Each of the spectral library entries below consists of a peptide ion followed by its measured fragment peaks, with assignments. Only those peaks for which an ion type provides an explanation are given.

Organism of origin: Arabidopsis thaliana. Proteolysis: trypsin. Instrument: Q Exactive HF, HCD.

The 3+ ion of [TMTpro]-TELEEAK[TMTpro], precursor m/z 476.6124
102.055 ... 51 immonium E; 226.164 ... 4 y1(2+); 261.683 ... 3 y2(2+); 305.214 ... 22 whole tag; 406.262 ... 18 b1
451.320 ... 100 y1; 507.309 ... 9 a2; 517.294 ... 4 b2-18; 522.357 ... 29 y2; 535.305 ... 63 b2
620.393 ... 8 a3; 630.377 ... 2 b3-18; 633.389 ... 5 y3-18; 648.388 ... 31 b3; 651.400 ... 10 y3
749.440 ... 4 a4; 762.434 ... 3 y4-18; 777.431 ... 20 b4; 906.479 ... 2 b5
Probability correct: 98%

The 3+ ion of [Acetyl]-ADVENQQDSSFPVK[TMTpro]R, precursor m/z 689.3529
101.071 ... 14 immonium Q; 102.055 ... 20 immonium E; 112.087 ... 10 immonium R-17; 114.055 ... 26 b1; 120.081 ... 15 immonium F
158.092 ... 11 y1-17; 175.119 ... 100 y1; 229.082 ... 40 b2; 300.155 ... 32 a3; 305.214 ... 29 whole tag
328.150 ... 27 b3; 402.274 ... 22 y4(2+); 475.808 ... 6 y5(2+); 519.325 ... 10 y6(2+); 562.840 ... 34 y7(2+)
620.355 ... 23 y8(2+); 675.872 ... 7 y9-17(2+); 684.385 ... 14 y9(2+); 739.901 ... 8 y10-17(2+); 748.412 ... 13 y10(2+)
786.513 ... 8 y4-17; 796.922 ... 7 y11-17(2+); 803.542 ... 11 y4; 805.434 ... 18 y11(2+); 861.444 ... 9 y12-17(2+)
869.954 ... 10 y12(2+)
Probability correct: 99%

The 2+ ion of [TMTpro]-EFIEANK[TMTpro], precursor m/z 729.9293
120.081 ... 8 immonium F; 305.214 ... 89 whole tag; 406.262 ... 24 a1; 434.257 ... 100 b1; 451.320 ... 48 y1
548.333 ... 7 y2-17; 553.332 ... 19 a2; 565.363 ... 38 y2; 581.326 ... 76 b2; 636.400 ... 45 y3
666.416 ... 18 a3; 694.410 ... 50 b3; 747.432 ... 7 y4-18; 765.443 ... 35 y4; 795.457 ... 9 a4
823.452 ... 61 b4; 878.528 ... 14 y5; 894.489 ... 24 b5; 1008.530 ... 18 b6; 1025.598 ... 16 y6
Probability correct: 99%

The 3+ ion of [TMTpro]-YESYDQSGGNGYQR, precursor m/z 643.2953
101.071 ... 11 immonium Q; 102.055 ... 13 immonium E; 112.087 ... 3 immonium R-17; 136.076 ... 100 immonium Y; 158.093 ... 5 y1-17
175.119 ... 35 y1; 286.150 ... 9 y2-17; 303.177 ... 8 y2; 305.214 ... 28 whole tag; 366.129 ... 4 int(SYD)
440.282 ... 9 a1; 466.239 ... 3 y3; 468.278 ... 32 b1; 523.263 ... 14 y4; 569.326 ... 10 a2
597.320 ... 39 b2; 620.278 ... 3 y5-17; 637.302 ... 7 y5; 656.357 ... 7 a3; 666.341 ... 30 b3-18
677.300 ... 5 y6-17; 684.352 ... 53 b3; 694.328 ... 12 y6; 751.347 ... 39 y7; 819.421 ... 9 a4
821.351 ... 4 y8-17; 829.399 ... 4 b4-18; 838.379 ... 41 y8; 847.414 ... 10 b4; 949.410 ... 10 y9-17
962.439 ... 13 b5; 966.435 ... 7 y9; 1081.464 ... 5 y10
Probability correct: 99%